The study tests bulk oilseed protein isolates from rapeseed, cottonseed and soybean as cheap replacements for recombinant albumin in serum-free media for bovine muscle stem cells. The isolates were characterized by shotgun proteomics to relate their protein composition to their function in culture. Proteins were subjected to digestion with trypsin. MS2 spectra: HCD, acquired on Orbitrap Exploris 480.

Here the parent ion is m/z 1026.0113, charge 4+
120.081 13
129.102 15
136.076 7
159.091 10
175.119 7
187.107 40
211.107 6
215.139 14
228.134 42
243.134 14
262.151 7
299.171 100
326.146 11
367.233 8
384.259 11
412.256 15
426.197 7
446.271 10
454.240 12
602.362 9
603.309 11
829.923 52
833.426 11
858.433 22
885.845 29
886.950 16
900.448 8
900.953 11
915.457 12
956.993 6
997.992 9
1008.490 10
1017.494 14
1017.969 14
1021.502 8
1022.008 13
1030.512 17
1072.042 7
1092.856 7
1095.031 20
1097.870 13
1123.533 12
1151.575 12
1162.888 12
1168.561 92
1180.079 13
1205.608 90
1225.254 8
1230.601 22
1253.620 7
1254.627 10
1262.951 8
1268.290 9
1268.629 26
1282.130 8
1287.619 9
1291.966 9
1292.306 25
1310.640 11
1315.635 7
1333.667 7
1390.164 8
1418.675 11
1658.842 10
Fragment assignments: 175.119 is y1 | 262.151 is y2 | 446.271 is y4 | 602.362 is y6 | 833.426 is y8 | 1205.608 is y11 | 603.309 is y11^2 | 1658.842 is y15 | 829.923 is y15^2 | 886.950 is y16^2 | 1030.512 is y18^2 | 1095.031 is y19^2 | 1151.575 is y20^2 | 1253.620 is y22^2 | 1282.130 is y23^2 | 1390.164 is y25^2 | 1097.870 is y29^3 | 1168.561 is y31^3 | 1230.601 is y32^3 | 1268.290 is y33^3 | 1291.966 is y34^3 | 228.134 is b2 | 299.171 is b3 | 412.256 is b4 | 900.448 is b16^2 | 956.993 is b17^2 | 1072.042 is b19^2 | 211.107 is b2-NH3 | 384.259 is a4 | 215.139 is internal IE-CO | 243.134 is internal IE | 326.146 is internal NPN | 454.240 is internal PNNK | 120.081 is immonium F | 159.091 is immonium W | 900.953 is b16^2 iso1 | 1268.629 is y33^3 iso1 | 1292.306 is y34^3 iso1
Suggested sequence: LNALK(cm)PDNRIESEGGFIETWNPNNKPFQC(cam)AGVALSR (65%)